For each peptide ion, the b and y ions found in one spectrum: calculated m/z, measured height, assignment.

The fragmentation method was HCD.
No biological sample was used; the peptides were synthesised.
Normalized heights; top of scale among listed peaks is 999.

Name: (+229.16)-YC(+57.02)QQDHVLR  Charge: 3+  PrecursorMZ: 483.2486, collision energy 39
(175.119, 769) (y1) | (262.669, 579) (y4²⁺) | (288.203, 639) (y2) | (320.182, 80) (y5²⁺) | (387.271, 949) (y3)
(393.234, 759) (b1) | (524.330, 999) (y4) | (528.256, 50) (y8²⁺) | (531.237, 180) (b6²⁺) | (553.264, 849) (b2)
(580.771, 20) (b7²⁺) | (637.313, 20) (b8²⁺) | (639.357, 450) (y5) | (681.323, 320) (b3) | (767.416, 160) (y6)
(809.381, 80) (b4) | (895.474, 40) (y7) | (924.408, 240) (b5) | (1055.505, 40) (y8)

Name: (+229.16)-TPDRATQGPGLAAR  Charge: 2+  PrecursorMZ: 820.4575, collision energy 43
(175.119, 999) (y1) | (246.156, 80) (y2) | (317.193, 90) (y3) | (331.218, 460) (b1) | (543.298, 270) (b3)
(549.312, 290) (y11²⁺) | (584.352, 90) (y6) | (605.823, 230) (b10²⁺) | (641.373, 160) (y7) | (655.352, 140) (y13²⁺)
(662.365, 130) (b11²⁺) | (697.883, 160) (b12²⁺) | (733.402, 60) (b13²⁺) | (769.432, 90) (y8) | (870.479, 100) (y9)
(941.516, 220) (y10)

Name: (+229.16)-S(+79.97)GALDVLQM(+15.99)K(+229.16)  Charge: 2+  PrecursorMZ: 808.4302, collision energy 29
(376.276, 969) (y1) | (397.169, 729) (b1) | (454.190, 100) (b2) | (523.311, 330) (y2) | (525.227, 330) (b3)
(638.311, 340) (b4) | (651.370, 410) (y3) | (753.338, 999) (b5) | (764.454, 460) (y4) | (852.407, 350) (b6)
(863.522, 589) (y5) | (965.491, 220) (b7) | (978.549, 250) (y6) | (1091.633, 210) (y7) | (1093.549, 180) (b8)
(1219.692, 260) (y9)

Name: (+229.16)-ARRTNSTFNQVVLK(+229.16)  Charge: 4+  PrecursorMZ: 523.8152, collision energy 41
(339.531, 30) (b7³⁺) | (376.276, 839) (y1) | (388.554, 30) (b8³⁺) | (414.754, 10) (b5²⁺) | (426.569, 330) (b9³⁺)
(458.270, 20) (b6²⁺) | (469.255, 230) (b10³⁺) | (489.360, 999) (y2) | (508.794, 50) (b7²⁺) | (582.328, 150) (b8²⁺)
(588.428, 659) (y3) | (639.349, 799) (b9²⁺) | (687.497, 70) (y4) | (703.379, 500) (b10²⁺) | (752.913, 80) (b11²⁺)

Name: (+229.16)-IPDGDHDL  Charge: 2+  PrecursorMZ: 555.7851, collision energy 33
(247.129, 40) (y2) | (343.254, 290) (b1) | (384.188, 130) (y3) | (432.724, 390) (b6²⁺) | (490.238, 999) (b7²⁺)
(555.334, 450) (b3) | (612.355, 30) (b4) | (727.382, 629) (b5) | (768.316, 120) (y7) | (864.441, 30) (b6)

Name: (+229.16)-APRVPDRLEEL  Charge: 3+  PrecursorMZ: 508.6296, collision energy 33
(132.102, 430) (y1) | (261.145, 42) (y2) | (277.684, 999) (b3²⁺) | (301.207, 291) (b1) | (327.218, 180) (b4²⁺)
(433.258, 999) (b6²⁺) | (436.230, 194) (y7²⁺) | (511.309, 83) (b7²⁺) | (612.341, 153) (y10²⁺) | (659.372, 430) (y5)
(696.893, 55) (b10²⁺) | (774.399, 83) (y6) | (871.452, 611) (y7) | (970.520, 208) (y8)

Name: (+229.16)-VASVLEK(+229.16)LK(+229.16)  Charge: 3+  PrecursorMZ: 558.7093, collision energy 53
(329.239, 779) (b1) | (376.276, 609) (y1) | (400.276, 599) (b2) | (487.308, 999) (b3) | (489.360, 280) (y2)
(586.376, 420) (b4) | (699.460, 260) (b5) | (828.503, 160) (b6) | (975.660, 30) (y4)

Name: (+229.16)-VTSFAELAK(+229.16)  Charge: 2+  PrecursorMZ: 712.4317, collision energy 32
(329.239, 869) (b1) | (376.276, 719) (y1) | (430.286, 350) (b2) | (447.313, 539) (y2) | (517.318, 280) (b3)
(560.397, 490) (y3) | (664.387, 350) (b4) | (689.440, 330) (y4) | (735.424, 340) (b5) | (760.477, 430) (y5)
(864.466, 649) (b6) | (907.545, 240) (y6) | (977.551, 430) (b7) | (994.577, 390) (y7) | (1048.588, 390) (b8)
(1095.625, 999) (y8)

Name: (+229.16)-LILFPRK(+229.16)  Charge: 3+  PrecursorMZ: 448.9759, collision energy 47
(315.218, 40) (y3²⁺) | (343.254, 999) (b1) | (376.276, 420) (y1) | (388.753, 20) (y4²⁺) | (445.295, 20) (y5²⁺)
(456.338, 829) (b2) | (501.837, 20) (y6²⁺) | (569.422, 280) (b3) | (629.430, 20) (y3) | (716.491, 30) (b4)
(776.498, 20) (y4) | (889.582, 20) (y5)

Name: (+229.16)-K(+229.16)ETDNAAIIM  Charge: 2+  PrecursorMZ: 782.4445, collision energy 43
(150.058, 40) (y1) | (263.142, 40) (y2) | (523.798, 999) (b5²⁺) | (559.316, 679) (b6²⁺) | (587.428, 50) (b1)
(594.835, 250) (b7²⁺) | (716.471, 20) (b2) | (932.545, 70) (b4) | (1046.588, 70) (b5) | (1117.625, 60) (b6)
(1188.662, 40) (b7)

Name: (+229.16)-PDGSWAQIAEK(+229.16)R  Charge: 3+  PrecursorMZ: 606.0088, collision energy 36
(175.119, 999) (y1) | (266.692, 461) (y2²⁺) | (442.250, 538) (b2) | (487.303, 77) (y6²⁺) | (532.377, 154) (y2)
(586.303, 307) (b4) | (615.861, 77) (y8²⁺) | (687.888, 768) (y10²⁺) | (732.457, 154) (y4) | (745.402, 77) (y11²⁺)
(772.383, 307) (b5) | (821.454, 230) (b11²⁺) | (843.420, 154) (b6) | (845.541, 77) (y5) | (971.478, 230) (b7)

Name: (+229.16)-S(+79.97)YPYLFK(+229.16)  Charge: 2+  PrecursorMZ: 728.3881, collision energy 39
(376.276, 899) (y1) | (397.169, 490) (b1) | (448.776, 70) (y5²⁺) | (523.344, 859) (y2) | (530.307, 20) (y6²⁺)
(560.232, 30) (b2) | (636.428, 519) (y3) | (799.492, 220) (y4) | (820.348, 40) (b4) | (896.544, 999) (y5)
(933.432, 20) (b5) | (1059.608, 220) (y6)